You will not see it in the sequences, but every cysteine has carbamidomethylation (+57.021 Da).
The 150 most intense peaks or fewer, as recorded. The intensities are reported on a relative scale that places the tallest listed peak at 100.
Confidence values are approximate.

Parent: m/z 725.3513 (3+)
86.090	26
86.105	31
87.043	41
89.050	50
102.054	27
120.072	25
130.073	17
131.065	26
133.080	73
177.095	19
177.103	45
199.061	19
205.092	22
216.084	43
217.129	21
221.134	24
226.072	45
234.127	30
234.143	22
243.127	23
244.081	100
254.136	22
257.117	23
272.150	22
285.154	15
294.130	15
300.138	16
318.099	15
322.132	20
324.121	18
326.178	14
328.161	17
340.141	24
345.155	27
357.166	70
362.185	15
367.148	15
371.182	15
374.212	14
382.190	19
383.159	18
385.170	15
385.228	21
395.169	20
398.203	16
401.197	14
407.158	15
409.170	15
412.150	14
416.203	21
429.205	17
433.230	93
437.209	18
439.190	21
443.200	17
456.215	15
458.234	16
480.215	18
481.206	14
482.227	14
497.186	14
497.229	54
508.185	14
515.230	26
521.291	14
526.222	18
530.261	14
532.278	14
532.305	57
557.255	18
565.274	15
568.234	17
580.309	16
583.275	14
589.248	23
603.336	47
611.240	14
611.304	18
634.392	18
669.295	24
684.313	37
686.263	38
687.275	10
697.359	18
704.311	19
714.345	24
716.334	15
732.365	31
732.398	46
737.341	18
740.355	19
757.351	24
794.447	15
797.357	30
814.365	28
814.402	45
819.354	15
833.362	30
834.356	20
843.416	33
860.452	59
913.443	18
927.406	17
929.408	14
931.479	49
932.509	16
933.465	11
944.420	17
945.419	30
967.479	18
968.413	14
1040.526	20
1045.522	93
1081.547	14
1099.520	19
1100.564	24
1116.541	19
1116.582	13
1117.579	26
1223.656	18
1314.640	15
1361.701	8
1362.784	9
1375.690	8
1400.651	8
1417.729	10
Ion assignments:
m/z 102.054: immonium E
m/z 234.143: y2
m/z 433.230: y4
m/z 532.305: y5
m/z 603.336: y6
m/z 611.304: b6-H2O
m/z 732.398: y7
m/z 740.355: b7-NH3
m/z 797.357: b8-NH3
m/z 814.402: b8
m/z 843.416: y8-NH3
m/z 860.452: y8
m/z 927.406: b9-H2O
m/z 931.479: y9
m/z 945.419: b9
m/z 1040.526: b10-H2O
m/z 1045.522: y10
m/z 1099.520: y11-NH3
m/z 1116.541: y11
m/z 1314.640: b13
m/z 1400.651: y14-NH3
m/z 1417.729: y14
Possible sequences:
1. DEISAIQGMIANAQEAVAQSK	probable
Mods: none; Chemical formula: C90H152N26O34S; Calculated mass: 2173.0685 Da; Precursor mass error: -16.7 ppm; Share of listed intensity explained: 25%; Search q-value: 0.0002; Source protein: Adhesin (babA, Q6DSZ5); Position in protein: 177-197; Taxon: Helicobacter pylori; Neutral mass: 2173.032 Da; Stretches of unproven order: D1-Q7, A18-Q19, S20-K21

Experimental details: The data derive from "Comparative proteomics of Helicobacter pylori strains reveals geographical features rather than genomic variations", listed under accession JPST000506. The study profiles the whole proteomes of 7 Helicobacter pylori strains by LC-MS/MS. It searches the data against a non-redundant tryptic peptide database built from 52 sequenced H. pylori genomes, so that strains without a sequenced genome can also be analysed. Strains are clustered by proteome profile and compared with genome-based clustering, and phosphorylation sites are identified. Recorded for this sample: organism: Helicobacter pylori. The enzyme used for digestion was trypsin.